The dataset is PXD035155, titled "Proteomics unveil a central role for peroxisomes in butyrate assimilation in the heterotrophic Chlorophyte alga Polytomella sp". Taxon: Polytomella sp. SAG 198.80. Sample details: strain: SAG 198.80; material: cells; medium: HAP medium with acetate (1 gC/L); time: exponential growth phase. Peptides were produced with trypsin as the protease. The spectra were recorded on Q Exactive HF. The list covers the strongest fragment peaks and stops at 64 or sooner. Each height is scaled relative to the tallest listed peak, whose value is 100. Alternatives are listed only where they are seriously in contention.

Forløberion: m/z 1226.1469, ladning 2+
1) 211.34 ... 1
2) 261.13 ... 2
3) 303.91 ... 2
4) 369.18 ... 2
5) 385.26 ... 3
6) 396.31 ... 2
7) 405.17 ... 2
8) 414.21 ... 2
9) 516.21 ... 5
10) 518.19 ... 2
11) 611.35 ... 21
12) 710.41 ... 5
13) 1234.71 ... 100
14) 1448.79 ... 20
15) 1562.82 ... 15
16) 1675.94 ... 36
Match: ESGLM(+15.99)LELNDVPVQSLVPEPLR
Match confidence: 90%
Modified residues: oxidation on M5; Molecular formula: C107H179N27O36S; Calculated mass: 2450.2727 Da; Error: +2.7 ppm; Bonds covered: 6 of 21; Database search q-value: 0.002; Precursor neutral mass: 2450.279 Da
Fragment assignments: y3 +PLR = 385.26; y5 +PE = 611.35; y6 +V = 710.41; y11 = 1234.71; y13 +DV = 1448.79; y15 +LN = 1675.94; b4-H2O = 369.18; b5-H2O = 516.21; int. LM(+15.99) = 261.13